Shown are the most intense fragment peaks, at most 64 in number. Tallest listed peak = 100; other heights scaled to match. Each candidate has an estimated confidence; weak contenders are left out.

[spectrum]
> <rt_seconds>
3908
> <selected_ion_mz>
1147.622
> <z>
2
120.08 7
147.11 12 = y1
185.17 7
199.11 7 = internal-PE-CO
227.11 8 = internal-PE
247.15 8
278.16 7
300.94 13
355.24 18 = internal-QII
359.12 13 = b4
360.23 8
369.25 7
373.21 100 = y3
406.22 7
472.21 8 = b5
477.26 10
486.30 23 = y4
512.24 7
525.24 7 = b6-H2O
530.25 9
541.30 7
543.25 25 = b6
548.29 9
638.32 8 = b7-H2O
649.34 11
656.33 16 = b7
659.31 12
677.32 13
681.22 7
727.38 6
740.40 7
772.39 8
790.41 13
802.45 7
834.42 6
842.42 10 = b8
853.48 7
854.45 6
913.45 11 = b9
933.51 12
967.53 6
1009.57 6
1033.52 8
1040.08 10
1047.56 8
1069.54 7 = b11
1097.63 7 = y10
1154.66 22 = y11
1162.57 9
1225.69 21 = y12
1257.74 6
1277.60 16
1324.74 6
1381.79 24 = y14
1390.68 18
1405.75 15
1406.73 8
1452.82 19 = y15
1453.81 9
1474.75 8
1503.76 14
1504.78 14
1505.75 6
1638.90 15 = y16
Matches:
#1 DAGDIALWAGVAGGAEQIIIPEK, 0.99
Modifications: none
Calculated mass: 2293.1954 Da
Matched intensity: 49%
Bonds covered: 12 of 22
Measured neutral mass: 2293.229 Da
Order taken from the database: D1-D4, G10-V11, G14-I19, P21-E22
Likely also present: TLEDAFIILDEAQNATAAQMK/2 at m/z 1147.09, with y2 = 278.16 | y3 = 406.22 | y4 = 477.26 | b5 = 530.25 | y5 = 548.29 | b6 = 677.32 | b7 = 790.41 | y8 = 834.42 | y10 = 1033.52 | y11 = 1162.57 | y12 = 1277.60 | y13 = 1390.68 | y14 = 1503.76

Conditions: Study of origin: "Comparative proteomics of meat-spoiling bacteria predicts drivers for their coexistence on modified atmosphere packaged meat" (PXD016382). Sample conditions: material: bacterial cells; medium: meat simulation medium; time: exponential growth phase. Cleavage enzyme: trypsin. Fragmentation was carried out by HCD, with Q Exactive HF-X as the instrument.